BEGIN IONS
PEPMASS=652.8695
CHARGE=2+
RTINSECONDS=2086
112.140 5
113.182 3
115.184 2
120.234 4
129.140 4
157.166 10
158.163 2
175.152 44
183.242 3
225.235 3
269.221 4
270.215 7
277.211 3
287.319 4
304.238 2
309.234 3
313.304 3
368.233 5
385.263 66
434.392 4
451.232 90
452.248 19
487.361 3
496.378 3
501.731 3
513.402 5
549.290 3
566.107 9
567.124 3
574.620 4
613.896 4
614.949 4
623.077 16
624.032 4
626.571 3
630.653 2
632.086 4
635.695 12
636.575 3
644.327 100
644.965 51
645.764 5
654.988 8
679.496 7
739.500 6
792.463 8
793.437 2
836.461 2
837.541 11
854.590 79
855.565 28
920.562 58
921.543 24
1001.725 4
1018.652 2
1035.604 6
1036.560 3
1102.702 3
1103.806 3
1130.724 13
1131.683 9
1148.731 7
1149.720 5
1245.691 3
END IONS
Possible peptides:
  RLDKLLDFER, probability 60%
Neutral mass: 1303.724 Da
Annotation: y3 at 451.23; y7-NH3 2+ at 452.25

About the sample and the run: Sample conditions: run type: standard. These are HCD spectra. The peptides are synthetic standards.